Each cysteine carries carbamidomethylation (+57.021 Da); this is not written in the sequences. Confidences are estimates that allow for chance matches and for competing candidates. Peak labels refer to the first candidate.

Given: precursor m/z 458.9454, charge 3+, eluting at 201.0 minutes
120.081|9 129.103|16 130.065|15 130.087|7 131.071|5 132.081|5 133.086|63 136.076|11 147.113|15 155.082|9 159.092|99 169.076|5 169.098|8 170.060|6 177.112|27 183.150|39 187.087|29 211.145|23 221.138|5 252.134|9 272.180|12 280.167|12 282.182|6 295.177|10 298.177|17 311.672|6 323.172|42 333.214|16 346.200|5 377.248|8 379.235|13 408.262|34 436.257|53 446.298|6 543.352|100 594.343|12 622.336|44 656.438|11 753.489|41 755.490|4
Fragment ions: y1+ +K 147.11, y3+ +SV 333.21, y4+ +L 446.30, y5+ +P 543.35, y5++ 272.18, y6+ +L 656.44, y7+ +P 753.49, y7++ 377.25, b2+ +PG 155.08, b3+ +P 252.13, b4+ +A 323.17, b5+ +L 436.26, b6+ +W 622.34, y1-H2O+ 129.10, y1-NH3+ 130.09, a4+ 295.18, a5+ 408.26, a6+ 594.34, int PA 169.10, int PL-CO 183.15, int PL 211.15, int PLS-H2O 280.17, int PAL 282.18, int PLS 298.18, imm(W) 159.09
Proposed sequence: PGPALWPLPLSVK
Confidence: confident
Modified residues: none; Calculated monoisotopic mass: 1373.8071 Da; Precursor error: +5.3 ppm; Bonds covered: 10 of 12; Residues whose order the peaks leave open: P1-G2, S11-V12

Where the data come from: Source species: Homo sapiens. Sample details: material: colorectal tissue, microdissected cells (FFPE); clinical group: cancer. The spectra were recorded with HCD fragmentation.